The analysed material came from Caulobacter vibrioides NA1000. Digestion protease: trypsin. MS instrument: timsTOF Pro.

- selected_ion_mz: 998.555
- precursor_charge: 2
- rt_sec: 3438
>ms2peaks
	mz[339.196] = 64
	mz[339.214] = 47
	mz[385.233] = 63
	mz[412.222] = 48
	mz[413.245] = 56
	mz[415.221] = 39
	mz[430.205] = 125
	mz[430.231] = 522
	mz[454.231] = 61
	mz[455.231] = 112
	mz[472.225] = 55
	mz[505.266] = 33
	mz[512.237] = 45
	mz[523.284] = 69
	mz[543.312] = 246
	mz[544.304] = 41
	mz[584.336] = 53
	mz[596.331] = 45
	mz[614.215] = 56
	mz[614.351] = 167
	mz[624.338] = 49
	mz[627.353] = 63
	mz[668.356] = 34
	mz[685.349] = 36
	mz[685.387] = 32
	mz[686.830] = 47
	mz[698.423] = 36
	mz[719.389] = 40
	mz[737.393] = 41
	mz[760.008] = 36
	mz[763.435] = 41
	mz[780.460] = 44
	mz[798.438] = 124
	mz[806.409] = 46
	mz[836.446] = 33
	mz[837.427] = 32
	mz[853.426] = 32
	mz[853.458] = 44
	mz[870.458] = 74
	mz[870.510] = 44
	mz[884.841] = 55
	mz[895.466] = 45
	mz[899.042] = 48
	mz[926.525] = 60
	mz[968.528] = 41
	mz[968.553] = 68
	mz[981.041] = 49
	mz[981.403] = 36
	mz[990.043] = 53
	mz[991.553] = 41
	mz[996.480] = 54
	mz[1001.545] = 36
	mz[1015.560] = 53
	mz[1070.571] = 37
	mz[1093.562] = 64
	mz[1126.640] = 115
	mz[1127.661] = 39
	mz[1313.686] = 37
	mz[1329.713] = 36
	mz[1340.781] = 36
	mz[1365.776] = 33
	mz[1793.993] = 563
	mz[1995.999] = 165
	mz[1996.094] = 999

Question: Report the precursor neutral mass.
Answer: 1995.095 Da, i.e. (m/z − 1.00728) × 2.

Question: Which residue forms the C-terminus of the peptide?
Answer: Lysine (K)

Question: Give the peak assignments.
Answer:
  430.231 y4
  543.312 y5 +L
  614.351 y6 +A
  685.387 y7 +A
  926.525 y9 +QL
  1126.640 y11 +LS
  1340.781 y13 +TI
  1793.993 y17
  413.245 b4
  870.458 b8
  1070.571 b10 +LS
  412.222 y4-H2O
  596.331 y6-H2O
  668.356 y7-NH3
  780.460 y8-H2O
  719.389 y14-H2O 2+
  523.284 b5-H2O
  853.426 b8-NH3
  990.043 precursor-NH3 2+
  1996.094 precursor
  454.231 internal PIQD

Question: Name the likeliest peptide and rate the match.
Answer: TTPIQDTILSQLAALPEGK - high

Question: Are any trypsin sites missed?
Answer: No missed cleavages.